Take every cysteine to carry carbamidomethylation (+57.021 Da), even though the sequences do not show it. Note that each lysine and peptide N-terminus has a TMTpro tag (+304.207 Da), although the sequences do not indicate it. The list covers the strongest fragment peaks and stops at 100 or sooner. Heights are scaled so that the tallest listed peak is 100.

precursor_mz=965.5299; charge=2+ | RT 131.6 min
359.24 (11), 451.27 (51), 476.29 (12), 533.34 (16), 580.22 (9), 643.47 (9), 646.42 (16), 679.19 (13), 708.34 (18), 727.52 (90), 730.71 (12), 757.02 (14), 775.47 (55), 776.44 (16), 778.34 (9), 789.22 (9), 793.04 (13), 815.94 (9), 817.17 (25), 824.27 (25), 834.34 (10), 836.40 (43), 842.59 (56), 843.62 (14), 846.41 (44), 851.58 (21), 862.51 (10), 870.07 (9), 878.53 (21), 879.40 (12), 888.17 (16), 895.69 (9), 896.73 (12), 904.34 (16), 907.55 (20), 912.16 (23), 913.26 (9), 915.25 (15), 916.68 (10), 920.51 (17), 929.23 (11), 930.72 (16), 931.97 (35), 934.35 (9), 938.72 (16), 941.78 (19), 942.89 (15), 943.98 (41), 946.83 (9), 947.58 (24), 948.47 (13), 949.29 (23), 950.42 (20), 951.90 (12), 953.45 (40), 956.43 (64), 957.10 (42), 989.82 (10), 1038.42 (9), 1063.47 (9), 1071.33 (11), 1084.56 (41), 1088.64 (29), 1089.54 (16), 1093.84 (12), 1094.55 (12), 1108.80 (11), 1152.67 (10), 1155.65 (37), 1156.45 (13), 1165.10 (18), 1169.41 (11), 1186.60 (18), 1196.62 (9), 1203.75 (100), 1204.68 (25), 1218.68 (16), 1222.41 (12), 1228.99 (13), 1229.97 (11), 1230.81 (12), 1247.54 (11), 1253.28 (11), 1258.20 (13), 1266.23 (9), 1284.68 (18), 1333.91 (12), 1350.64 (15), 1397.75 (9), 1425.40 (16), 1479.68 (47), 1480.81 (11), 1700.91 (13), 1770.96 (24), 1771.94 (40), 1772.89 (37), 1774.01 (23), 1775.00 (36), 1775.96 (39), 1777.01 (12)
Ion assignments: 451.27 -> y1+, 580.22 -> y2+, 727.52 -> y3+, 842.59 -> y4+, 1084.56 -> y6+, 1155.65 -> y7+, 1284.68 -> y8+, 1397.75 -> y9+, 533.34 -> b2+, 646.42 -> b3+, 775.47 -> b4+, 846.41 -> b5+, 1088.64 -> b7+, 1203.75 -> b8+, 1350.64 -> b9+, 1479.68 -> b10+, 1186.60 -> b8-NH3+, 956.43 -> prec-H2O++, 776.44 -> b4+ iso1, 843.62 -> y4+ iso1, 1089.54 -> b7+ iso1, 1156.45 -> y7+ iso1, 1204.68 -> b8+ iso1, 1480.81 -> b10+ iso1
Proposed peptides:
#1 NNLEALEDFEK (secure, 99%)
Modifications: only the fixed ones; Formula: C73[13C]14H138N16[15N]4O28; Monoisotopic mass: 1929.0341 Da; Intensity explained: 39%; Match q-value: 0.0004

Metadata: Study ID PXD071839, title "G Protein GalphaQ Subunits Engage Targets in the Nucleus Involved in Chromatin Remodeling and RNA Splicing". The material is from Homo sapiens. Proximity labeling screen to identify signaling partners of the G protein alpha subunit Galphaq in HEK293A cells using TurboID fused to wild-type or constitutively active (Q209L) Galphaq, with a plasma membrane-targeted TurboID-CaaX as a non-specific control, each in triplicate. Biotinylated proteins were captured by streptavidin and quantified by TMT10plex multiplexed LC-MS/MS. Sample details: strain: HEK293A; material: cells; extract: streptavidin pulldown of biotinylated proteins; multiplexed conditions: Galphaq(Q209L)-TurboID, Galphaq(wild type)-TurboID, TurboID-CaaX control. Digested with trypsin. The instrument in this experiment was Orbitrap Fusion; ions were fragmented by CID. Expect fragment mass errors of up to 0.5 m/z.